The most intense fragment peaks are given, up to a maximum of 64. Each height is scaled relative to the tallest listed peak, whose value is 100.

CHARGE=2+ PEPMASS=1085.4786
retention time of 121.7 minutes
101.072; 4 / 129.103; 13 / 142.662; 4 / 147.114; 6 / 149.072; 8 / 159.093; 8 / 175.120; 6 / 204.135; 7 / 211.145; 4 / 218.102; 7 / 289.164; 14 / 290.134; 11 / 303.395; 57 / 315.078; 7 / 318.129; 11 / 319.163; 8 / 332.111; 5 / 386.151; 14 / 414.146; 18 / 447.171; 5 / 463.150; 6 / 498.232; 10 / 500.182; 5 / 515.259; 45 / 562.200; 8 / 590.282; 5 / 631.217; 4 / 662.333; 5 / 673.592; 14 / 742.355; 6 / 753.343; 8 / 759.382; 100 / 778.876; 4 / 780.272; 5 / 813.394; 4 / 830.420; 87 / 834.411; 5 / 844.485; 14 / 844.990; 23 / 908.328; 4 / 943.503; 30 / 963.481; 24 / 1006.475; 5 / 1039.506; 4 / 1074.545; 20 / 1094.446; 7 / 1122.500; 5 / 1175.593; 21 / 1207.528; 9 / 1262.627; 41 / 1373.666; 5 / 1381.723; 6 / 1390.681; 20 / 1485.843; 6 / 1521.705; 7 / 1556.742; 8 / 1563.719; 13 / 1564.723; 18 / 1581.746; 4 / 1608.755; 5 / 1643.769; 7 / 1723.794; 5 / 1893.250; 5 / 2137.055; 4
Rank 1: WMEDSMQSTMIAPFPENR
Estimated confidence: near certain, 99%
Molecular formula: C93H140N24O30S3
Monoisotopic mass: 2168.9329 Da
Error: +4.5 ppm
Explained intensity: 58%
Cleavages seen: 14 of 17
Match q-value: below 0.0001
Protein match: GH08048p (Dmel\CG1774, Q9V9W4)
Precursor neutral mass: 2168.943 Da
Order not shown by the fragments: W1-M2, S5-M6, P15-E16
Annotation: {"175.120": "y_1 +R", "289.164": "y_2 +N", "515.259": "y_4 +PE", "662.333": "y_5 +F", "759.382": "y_6 +P", "830.420": "y_7 +A", "943.503": "y_8 +I", "1074.545": "y_9 +M", "1175.593": "y_10 +T", "1262.627": "y_11 +S", "1390.681": "y_12 +Q", "1608.755": "y_14 +SM", "1723.794": "y_15 +D", "318.129": "b_2 +WM", "447.171": "b_3 +E", "562.200": "b_4 +D", "780.272": "b_6 +SM", "908.328": "b_7 +Q", "498.232": "y_4-NH3", "742.355": "y_6-NH3", "813.394": "y_7-NH3", "1373.666": "y_12-NH3", "631.217": "b_5-H2O", "290.134": "a_2", "332.111": "int. EDS", "463.150": "int. MEDS", "101.072": "Imm-Q", "159.093": "Imm-W"}

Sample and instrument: The sample is from Drosophila melanogaster. The enzyme used for digestion was trypsin. MS2 fragmentation method: HCD.